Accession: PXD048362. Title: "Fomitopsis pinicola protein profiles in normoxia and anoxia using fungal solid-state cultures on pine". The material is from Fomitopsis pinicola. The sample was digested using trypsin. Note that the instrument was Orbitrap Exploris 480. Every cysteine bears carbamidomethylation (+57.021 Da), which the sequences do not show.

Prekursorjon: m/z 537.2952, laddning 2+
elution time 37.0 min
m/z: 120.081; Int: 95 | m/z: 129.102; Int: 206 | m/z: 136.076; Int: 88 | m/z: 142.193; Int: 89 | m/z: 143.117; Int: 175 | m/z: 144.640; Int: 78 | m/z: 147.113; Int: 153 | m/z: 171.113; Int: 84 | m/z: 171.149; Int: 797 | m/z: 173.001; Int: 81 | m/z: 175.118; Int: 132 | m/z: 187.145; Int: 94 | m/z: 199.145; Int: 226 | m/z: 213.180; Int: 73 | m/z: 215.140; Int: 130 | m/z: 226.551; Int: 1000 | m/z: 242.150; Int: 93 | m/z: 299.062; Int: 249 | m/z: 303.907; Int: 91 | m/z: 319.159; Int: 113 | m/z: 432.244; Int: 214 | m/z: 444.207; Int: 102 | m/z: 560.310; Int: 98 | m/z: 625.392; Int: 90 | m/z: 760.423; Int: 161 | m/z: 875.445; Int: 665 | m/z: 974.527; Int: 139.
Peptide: VVDSLQLGDK
Assignment confidence: confident, 99%
Modifications: none; Chemical formula: C46H80N12O17; Monoisotopic mass: 1072.5764 Da; Mass error: -0.6 ppm; Explained intensity: 58%; Observed mass: 1072.576 Da
Identified fragments:
m/z 129.10: y1-H2O+
m/z 143.12: int(LG-CO)
m/z 147.11: y1+
m/z 171.11: int(LG)
m/z 171.15: a2+
m/z 199.15: b2+
m/z 242.15: int(LQ)
m/z 319.16: y3+
m/z 432.24: y4+
m/z 444.21: int(DSLQ)
m/z 560.31: y5+
m/z 760.42: y7+
m/z 875.45: y8+
m/z 974.53: y9+